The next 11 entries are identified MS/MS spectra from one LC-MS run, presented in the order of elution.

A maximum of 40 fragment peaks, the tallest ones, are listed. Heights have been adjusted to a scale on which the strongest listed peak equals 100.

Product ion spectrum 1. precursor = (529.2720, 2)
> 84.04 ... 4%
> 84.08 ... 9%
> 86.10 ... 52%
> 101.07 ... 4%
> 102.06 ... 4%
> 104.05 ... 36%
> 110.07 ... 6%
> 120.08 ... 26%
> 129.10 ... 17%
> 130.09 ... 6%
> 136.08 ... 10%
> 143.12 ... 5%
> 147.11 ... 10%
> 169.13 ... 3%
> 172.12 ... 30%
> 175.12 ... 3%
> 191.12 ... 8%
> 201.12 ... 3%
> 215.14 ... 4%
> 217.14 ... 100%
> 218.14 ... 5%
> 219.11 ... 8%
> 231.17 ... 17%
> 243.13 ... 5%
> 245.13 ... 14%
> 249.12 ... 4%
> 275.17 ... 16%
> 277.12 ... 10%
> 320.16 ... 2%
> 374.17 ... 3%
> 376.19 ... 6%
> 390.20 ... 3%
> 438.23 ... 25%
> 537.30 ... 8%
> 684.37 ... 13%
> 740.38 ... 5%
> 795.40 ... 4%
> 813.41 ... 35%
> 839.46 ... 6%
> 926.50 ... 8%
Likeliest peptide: MIEFVYGAK (firm, 99%)
Annotation: 84.04 -> imm(E-H2O) | 84.08 -> imm(K-NH3) | 86.10 -> imm(L/I) | 102.06 -> imm(E) | 104.05 -> imm(M) | 120.08 -> imm(F) | 129.10 -> y1-H2O | 130.09 -> y1-NH3 | 136.08 -> imm(Y) | 147.11 -> y1 | 201.12 -> y2-NH3 | 215.14 -> internal IE-CO | 217.14 -> a2 | 243.13 -> internal IE | 245.13 -> b2 | 249.12 -> internal EF-CO | 275.17 -> y3 | 277.12 -> internal EF | 320.16 -> internal VYG | 374.17 -> b3 | 376.19 -> internal EFV | 390.20 -> internal IEF | 438.23 -> y4 | 537.30 -> y5 | 684.37 -> y6 | 795.40 -> y7-H2O | 813.41 -> y7 | 926.50 -> y8

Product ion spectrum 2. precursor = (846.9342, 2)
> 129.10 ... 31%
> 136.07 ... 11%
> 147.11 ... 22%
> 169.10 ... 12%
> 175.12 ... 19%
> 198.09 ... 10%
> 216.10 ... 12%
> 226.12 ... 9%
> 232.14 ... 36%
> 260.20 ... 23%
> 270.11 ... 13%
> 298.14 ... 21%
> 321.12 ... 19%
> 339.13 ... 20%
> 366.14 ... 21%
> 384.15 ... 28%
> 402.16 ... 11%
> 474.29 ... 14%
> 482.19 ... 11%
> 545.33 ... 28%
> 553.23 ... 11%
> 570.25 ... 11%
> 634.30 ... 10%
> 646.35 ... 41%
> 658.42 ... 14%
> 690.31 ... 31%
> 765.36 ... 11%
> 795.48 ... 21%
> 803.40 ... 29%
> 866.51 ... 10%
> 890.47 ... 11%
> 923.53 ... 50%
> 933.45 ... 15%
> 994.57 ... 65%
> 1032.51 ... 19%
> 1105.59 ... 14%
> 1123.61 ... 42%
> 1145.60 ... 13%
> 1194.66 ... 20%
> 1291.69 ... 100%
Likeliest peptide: EGTNPAEAGAHIADVLK (firm, 99%)
Annotation: 129.10 -> y1-H2O | 147.11 -> y1 | 169.10 -> internal PA | 198.09 -> internal TN-H2O | 216.10 -> internal TN | 260.20 -> y2 | 270.11 -> b3-H2O | 298.14 -> internal PAE | 384.15 -> b4-H2O | 402.16 -> b4 | 474.29 -> y4 | 482.19 -> b5-NH3 | 545.33 -> y5 | 553.23 -> b6-NH3 | 570.25 -> b6 | 646.35 -> y13^2+ | 658.42 -> y6 | 765.36 -> b16-NH3^2+ | 795.48 -> y7 | 866.51 -> y8 | 923.53 -> y9 | 994.57 -> y10 | 1105.59 -> y11-H2O | 1123.61 -> y11 | 1194.66 -> y12 | 1291.69 -> y13

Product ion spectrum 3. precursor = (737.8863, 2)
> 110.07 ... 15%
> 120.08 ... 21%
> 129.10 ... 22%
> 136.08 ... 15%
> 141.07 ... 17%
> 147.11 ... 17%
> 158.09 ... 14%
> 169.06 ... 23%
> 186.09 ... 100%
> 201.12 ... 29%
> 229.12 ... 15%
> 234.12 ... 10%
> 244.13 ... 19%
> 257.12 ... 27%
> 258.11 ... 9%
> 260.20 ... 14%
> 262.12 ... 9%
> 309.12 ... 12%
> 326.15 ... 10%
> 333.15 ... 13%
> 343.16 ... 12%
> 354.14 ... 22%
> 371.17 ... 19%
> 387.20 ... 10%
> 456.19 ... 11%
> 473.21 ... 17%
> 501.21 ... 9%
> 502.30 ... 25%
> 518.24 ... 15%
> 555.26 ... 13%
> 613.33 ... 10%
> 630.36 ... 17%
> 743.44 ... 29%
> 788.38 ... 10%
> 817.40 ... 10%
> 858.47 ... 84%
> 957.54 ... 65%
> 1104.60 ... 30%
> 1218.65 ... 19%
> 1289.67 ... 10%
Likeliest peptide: ANANFVDLQNQLK (firm, 99%)
Annotation: 120.08 -> imm(F) | 129.10 -> y1-H2O | 147.11 -> y1 | 158.09 -> a2 | 169.06 -> b2-NH3 | 186.09 -> b2 | 201.12 -> internal DL-CO | 229.12 -> internal DL | 234.12 -> internal NF-CO | 257.12 -> b3 | 260.20 -> y2 | 262.12 -> internal NF | 333.15 -> internal ANF | 354.14 -> b4-NH3 | 371.17 -> b4 | 501.21 -> b5-NH3 | 502.30 -> y4 | 518.24 -> b5 | 613.33 -> y5-NH3 | 630.36 -> y5 | 743.44 -> y6 | 858.47 -> y7 | 957.54 -> y8 | 1104.60 -> y9 | 1218.65 -> y10 | 1289.67 -> y11

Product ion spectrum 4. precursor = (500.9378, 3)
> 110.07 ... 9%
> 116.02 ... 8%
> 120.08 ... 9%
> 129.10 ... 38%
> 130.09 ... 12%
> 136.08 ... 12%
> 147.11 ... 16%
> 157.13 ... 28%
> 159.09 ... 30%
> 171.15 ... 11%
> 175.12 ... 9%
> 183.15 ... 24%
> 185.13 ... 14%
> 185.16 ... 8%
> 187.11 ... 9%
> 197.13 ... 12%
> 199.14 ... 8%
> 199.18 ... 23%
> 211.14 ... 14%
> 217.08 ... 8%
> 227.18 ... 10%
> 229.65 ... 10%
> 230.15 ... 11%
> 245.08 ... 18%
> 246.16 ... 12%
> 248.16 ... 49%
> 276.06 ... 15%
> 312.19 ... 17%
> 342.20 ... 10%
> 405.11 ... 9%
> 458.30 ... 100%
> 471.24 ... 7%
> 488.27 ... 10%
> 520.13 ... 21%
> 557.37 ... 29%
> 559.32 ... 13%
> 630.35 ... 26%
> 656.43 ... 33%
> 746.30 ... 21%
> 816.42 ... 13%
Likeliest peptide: LLDEC[Carbamidomethyl]DVVVPITK (firm, 99%)
Annotation: 129.10 -> y1-H2O | 130.09 -> y1-NH3 | 147.11 -> y1 | 171.15 -> internal VV-CO | 183.15 -> internal PI-CO | 197.13 -> internal VP | 199.14 -> internal VV | 199.18 -> a2 | 211.14 -> internal PI | 217.08 -> internal DE-CO | 227.18 -> b2 | 229.65 -> y4^2+ | 230.15 -> y2-H2O | 245.08 -> internal DE | 248.16 -> y2 | 276.06 -> internal C[Carbamidomethyl]D | 312.19 -> internal PIT | 342.20 -> b3 | 405.11 -> internal DEC[Carbamidomethyl] | 458.30 -> y4 | 471.24 -> b4 | 520.13 -> internal DEC[Carbamidomethyl]D | 557.37 -> y5 | 656.43 -> y6 | 746.30 -> b6

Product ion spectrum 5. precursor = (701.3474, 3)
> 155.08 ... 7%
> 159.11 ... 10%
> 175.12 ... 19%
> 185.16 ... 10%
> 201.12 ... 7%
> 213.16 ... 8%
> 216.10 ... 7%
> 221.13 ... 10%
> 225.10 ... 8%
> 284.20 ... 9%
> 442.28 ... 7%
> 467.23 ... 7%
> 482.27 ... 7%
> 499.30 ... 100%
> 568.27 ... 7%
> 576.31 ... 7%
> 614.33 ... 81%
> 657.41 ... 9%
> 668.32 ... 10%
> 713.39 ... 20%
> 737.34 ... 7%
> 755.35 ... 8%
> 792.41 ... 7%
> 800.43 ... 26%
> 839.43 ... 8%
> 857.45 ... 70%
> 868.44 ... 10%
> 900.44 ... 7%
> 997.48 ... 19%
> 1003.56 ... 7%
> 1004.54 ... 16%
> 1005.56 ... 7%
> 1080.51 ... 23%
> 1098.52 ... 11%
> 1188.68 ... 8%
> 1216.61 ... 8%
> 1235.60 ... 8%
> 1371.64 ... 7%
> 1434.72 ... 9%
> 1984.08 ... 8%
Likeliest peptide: GTMGAIHSIETFGSVDGPGIR (firm, 99%)
Annotation: 155.08 -> internal GP | 175.12 -> y1 | 201.12 -> internal SI | 225.10 -> internal HS | 442.28 -> y4 | 467.23 -> internal HSIE | 482.27 -> y5-NH3 | 499.30 -> y5 | 614.33 -> y6 | 668.32 -> b7 | 713.39 -> y7 | 737.34 -> b8-H2O | 755.35 -> b8 | 800.43 -> y8 | 839.43 -> y9-H2O | 857.45 -> y9 | 868.44 -> b9 | 997.48 -> b10 | 1080.51 -> b11-H2O | 1098.52 -> b11 | 1371.64 -> b14-H2O | 1434.72 -> y14

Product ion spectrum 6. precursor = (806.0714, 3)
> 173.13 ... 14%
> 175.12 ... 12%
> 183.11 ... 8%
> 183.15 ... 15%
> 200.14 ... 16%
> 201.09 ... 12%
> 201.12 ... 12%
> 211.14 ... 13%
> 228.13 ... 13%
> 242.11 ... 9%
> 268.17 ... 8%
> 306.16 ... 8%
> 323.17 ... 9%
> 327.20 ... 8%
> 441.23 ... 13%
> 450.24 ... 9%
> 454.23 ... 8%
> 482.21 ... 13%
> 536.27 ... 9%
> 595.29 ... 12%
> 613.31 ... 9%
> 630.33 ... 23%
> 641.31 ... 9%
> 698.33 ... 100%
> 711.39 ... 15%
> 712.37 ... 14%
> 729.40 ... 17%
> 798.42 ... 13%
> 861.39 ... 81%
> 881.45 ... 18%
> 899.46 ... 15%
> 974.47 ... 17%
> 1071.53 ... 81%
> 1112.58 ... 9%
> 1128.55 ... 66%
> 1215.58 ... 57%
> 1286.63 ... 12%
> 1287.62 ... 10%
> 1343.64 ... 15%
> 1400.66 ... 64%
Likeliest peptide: QVGMTLVSTVGGASGPLYGTAYMR (firm, 99%)
Annotation: 173.13 -> internal TV-CO | 175.12 -> y1 | 183.11 -> internal TV-H2O | 183.15 -> internal PL-CO | 200.14 -> a2 | 201.12 -> internal TV | 211.14 -> internal PL | 228.13 -> b2 | 242.11 -> internal SGP | 268.17 -> internal GPL | 306.16 -> y2 | 536.27 -> y9^2+ | 613.31 -> b6-NH3 | 630.33 -> b6 | 641.31 -> y5 | 698.33 -> y6 | 711.39 -> b7-H2O | 712.37 -> b7-NH3 | 729.40 -> b7 | 798.42 -> b8-H2O | 861.39 -> y7 | 899.46 -> b9-H2O | 974.47 -> y8 | 1071.53 -> y9 | 1112.58 -> b12-H2O | 1128.55 -> y10 | 1215.58 -> y11 | 1286.63 -> y12 | 1343.64 -> y13 | 1400.66 -> y14

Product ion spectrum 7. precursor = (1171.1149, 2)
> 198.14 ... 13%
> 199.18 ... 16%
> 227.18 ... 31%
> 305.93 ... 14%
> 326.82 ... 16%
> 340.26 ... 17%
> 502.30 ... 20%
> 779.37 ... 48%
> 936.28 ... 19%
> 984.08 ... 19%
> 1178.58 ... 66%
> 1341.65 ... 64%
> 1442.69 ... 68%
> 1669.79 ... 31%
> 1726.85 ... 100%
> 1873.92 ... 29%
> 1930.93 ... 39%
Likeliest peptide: LLLAGFGGGLTYGGTAITYRGPEG (good, 90%)
Annotation: 199.18 -> a2 | 227.18 -> b2 | 340.26 -> b3 | 779.37 -> y7 | 1178.58 -> y12 | 1341.65 -> y13 | 1442.69 -> y14 | 1669.79 -> y17 | 1726.85 -> y18 | 1873.92 -> y19 | 1930.93 -> y20

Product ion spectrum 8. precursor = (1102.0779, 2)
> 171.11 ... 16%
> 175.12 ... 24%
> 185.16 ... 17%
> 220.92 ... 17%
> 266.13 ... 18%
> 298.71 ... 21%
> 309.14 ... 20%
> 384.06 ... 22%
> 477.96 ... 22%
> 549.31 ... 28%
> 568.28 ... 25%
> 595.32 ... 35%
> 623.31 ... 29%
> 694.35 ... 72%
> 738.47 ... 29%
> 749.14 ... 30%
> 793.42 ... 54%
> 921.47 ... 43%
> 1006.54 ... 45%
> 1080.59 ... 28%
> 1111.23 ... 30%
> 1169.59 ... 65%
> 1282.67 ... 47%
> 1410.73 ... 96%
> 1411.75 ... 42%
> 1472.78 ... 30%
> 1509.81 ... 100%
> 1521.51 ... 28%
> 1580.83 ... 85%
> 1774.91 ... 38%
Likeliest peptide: LSDIGHAVQLYAEAAGFSVVR (good, 90%)
Annotation: 171.11 -> internal IG | 175.12 -> y1 | 266.13 -> internal GHA | 595.32 -> a6 | 623.31 -> b6 | 694.35 -> b7 | 793.42 -> b8 | 921.47 -> b9 | 1006.54 -> y10 | 1169.59 -> y11 | 1282.67 -> y12 | 1410.73 -> y13 | 1509.81 -> y14 | 1580.83 -> y15 | 1774.91 -> y17

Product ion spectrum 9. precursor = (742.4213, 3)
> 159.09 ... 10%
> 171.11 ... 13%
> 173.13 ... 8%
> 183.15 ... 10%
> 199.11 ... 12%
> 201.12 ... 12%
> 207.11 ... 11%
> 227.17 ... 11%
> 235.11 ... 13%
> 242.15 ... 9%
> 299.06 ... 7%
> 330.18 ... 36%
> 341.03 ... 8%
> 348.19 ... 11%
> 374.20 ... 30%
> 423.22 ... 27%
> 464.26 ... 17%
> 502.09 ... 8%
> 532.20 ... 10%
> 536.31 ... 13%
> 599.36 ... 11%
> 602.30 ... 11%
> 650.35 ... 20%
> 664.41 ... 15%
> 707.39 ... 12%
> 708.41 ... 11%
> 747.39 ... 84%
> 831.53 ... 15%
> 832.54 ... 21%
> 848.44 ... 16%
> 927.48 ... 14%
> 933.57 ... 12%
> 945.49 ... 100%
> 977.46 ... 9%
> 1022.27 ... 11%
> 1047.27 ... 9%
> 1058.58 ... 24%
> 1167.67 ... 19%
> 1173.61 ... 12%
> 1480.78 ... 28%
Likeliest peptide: FSILGVKPPIDIPTPWAFAR (firm, 99%)
Annotation: 159.09 -> imm(W) | 171.11 -> internal LG | 173.13 -> internal SI-CO | 199.11 -> internal PT | 201.12 -> internal SI | 207.11 -> a2 | 227.17 -> internal IL | 235.11 -> b2 | 330.18 -> b3-H2O | 348.19 -> b3 | 374.20 -> y6^2+ | 423.22 -> internal PPID | 464.26 -> y4 | 599.36 -> b6-H2O | 650.35 -> y5 | 747.39 -> y6 | 848.44 -> y7 | 927.48 -> y8-H2O | 945.49 -> y8 | 1058.58 -> y9 | 1167.67 -> b11 | 1173.61 -> y10 | 1480.78 -> y13

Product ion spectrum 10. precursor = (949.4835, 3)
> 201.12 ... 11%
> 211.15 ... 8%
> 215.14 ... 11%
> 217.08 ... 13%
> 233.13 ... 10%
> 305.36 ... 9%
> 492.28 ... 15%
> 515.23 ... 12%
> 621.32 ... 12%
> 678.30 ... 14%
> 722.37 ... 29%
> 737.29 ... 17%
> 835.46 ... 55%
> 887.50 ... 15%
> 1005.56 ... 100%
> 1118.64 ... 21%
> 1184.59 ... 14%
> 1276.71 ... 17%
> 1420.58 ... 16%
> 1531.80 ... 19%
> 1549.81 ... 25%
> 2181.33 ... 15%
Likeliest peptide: TSSGYSLLDLM[Oxidation]IGSEGTLGIITEMTLK (good, 90%)
Annotation: 201.12 -> internal SL | 215.14 -> internal TL | 217.08 -> internal SE | 492.28 -> y4 | 621.32 -> y5 | 678.30 -> b7-H2O | 722.37 -> y6 | 835.46 -> y7 | 1005.56 -> y9 | 1118.64 -> y10 | 1276.71 -> y12 | 1531.80 -> y15-H2O | 1549.81 -> y15

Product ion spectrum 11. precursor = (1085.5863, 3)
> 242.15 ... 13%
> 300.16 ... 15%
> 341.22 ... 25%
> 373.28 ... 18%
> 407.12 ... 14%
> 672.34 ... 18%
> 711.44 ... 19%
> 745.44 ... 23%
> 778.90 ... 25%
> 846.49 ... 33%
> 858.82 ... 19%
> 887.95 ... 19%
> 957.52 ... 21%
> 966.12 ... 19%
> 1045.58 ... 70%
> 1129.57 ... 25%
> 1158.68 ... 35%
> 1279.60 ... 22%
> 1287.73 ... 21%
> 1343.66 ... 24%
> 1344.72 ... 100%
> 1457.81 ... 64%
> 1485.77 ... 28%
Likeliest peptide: GAAPNHPAVAAATVDAAAQILGEIAQTGDTVLIK (good, 90%)
Annotation: 242.15 -> internal QI | 300.16 -> internal LGE | 373.28 -> y3 | 672.34 -> b15^2+ | 745.44 -> y7 | 778.90 -> b18^2+ | 846.49 -> y8 | 957.52 -> y9-NH3 | 1045.58 -> y10 | 1129.57 -> b13 | 1158.68 -> y11 | 1287.73 -> y12 | 1343.66 -> b15 | 1344.72 -> y13 | 1457.81 -> y14 | 1485.77 -> b17

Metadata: The study's record names Anaerostipes caccae and Pseudoramibacter alactolyticus. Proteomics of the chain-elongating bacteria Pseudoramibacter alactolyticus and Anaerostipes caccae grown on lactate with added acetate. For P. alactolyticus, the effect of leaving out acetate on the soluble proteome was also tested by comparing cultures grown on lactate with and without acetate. Mid-exponential cell pellets lysed by bead beating in deoxycholate/B-PER, TCA precipitation, reduction/alkylation, trypsin digestion, C18 tip cleanup; label-free nanoLC-MS/MS on Q Exactive, C18, positive mode, Top10 DDA. Conditions of this sample: material: cells; time: mid-exponential phase. Digestion of the proteins employed trypsin. The instrument in this experiment was Q Exactive; ions were fragmented by HCD.